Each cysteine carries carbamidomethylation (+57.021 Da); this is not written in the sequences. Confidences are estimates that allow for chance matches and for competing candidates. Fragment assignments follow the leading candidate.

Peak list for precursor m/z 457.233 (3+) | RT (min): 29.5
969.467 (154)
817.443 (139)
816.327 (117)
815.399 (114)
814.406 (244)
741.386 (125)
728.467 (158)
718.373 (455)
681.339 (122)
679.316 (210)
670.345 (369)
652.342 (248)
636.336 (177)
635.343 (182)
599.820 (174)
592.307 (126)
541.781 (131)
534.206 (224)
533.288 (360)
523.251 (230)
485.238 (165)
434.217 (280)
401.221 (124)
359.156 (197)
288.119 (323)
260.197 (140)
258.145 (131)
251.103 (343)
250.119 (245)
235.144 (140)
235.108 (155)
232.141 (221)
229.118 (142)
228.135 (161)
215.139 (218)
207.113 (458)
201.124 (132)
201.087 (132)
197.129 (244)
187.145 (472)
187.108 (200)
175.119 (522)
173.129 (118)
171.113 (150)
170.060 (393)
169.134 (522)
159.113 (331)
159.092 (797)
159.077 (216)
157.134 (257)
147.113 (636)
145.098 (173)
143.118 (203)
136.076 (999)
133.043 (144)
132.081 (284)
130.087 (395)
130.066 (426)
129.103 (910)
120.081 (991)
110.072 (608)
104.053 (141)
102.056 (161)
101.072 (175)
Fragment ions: 175.119: y1 +R, 434.217: y3 +VC, 533.288: y4 +V, 670.345: y5 +H, 741.386: y6 +A, 969.467: y8 +NN, 485.238: y8(2+), 541.781: y9(2+) +L, 592.307: y10(2+) +T, 401.221: b3 +WTL, 110.072: immonium H, 133.043: immonium C(cam), 159.092: immonium W
Best candidate: WTLNNAHVVCR
Estimated confidence: secure, 99%
Formula: C59H92N20O16S
Intensity explained: 21%
Cleavages seen: 8 of 10
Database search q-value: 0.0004
Precursor neutral mass: 1368.677 Da

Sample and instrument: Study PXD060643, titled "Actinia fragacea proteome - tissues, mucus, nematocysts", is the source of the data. The sample is from Actinia fragacea. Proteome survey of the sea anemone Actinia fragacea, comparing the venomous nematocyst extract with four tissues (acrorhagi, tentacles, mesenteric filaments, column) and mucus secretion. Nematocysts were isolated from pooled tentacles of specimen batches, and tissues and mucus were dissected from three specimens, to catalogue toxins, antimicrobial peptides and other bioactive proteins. Experimental condition: extract: SDT buffer protein extract, trypsin digest. Digestion protease: trypsin. Tandem mass spectra were obtained on Q Exactive HF by means of HCD fragmentation.